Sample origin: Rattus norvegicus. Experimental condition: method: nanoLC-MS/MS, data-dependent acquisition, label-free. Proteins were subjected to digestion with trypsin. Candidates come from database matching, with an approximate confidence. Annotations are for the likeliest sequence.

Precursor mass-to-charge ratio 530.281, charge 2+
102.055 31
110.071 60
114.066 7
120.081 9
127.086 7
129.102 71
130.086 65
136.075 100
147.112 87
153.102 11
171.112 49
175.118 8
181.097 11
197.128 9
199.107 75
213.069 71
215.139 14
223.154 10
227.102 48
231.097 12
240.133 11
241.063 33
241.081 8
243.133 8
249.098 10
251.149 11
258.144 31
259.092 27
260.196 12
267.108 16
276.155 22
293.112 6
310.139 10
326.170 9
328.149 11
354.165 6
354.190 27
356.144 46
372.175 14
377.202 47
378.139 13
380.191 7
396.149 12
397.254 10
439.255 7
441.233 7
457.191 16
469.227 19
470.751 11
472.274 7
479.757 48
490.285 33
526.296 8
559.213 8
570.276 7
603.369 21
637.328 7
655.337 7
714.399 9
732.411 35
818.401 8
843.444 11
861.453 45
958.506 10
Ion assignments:
m/z 147.112: y1
m/z 276.155: y2
m/z 377.202: y3
m/z 490.285: y4
m/z 603.369: y5
m/z 732.411: y6
m/z 861.453: y7
m/z 958.506: y8
m/z 479.757: y8^2+
m/z 199.107: b2
m/z 328.149: b3
m/z 457.191: b4
m/z 570.276: b5
m/z 129.102: y1-H2O
m/z 130.086: y1-NH3
m/z 258.144: y2-H2O
m/z 472.274: y4-H2O
m/z 714.399: y6-H2O
m/z 843.444: y7-H2O
m/z 470.751: y8-H2O^2+
m/z 181.097: b2-H2O
m/z 310.139: b3-H2O
m/z 171.112: a2
m/z 197.128: int LT-H2O
m/z 215.139: int LT
m/z 227.102: int PE
m/z 231.097: int TE
m/z 241.081: int EE-H2O
m/z 243.133: int EI
m/z 259.092: int EE
m/z 354.165: int EEI-H2O
m/z 356.144: int PEE
m/z 372.175: int EEI
m/z 469.227: int PEEI
m/z 102.055: imm(E)
Hits:
- TPEEILTEK (0.99)
Modified residues: none; Chemical formula: C46H78N10O18; Calculated monoisotopic mass: 1058.5496 Da; Measured neutral mass: 1058.547 Da; Order not fixed by the main ion series: none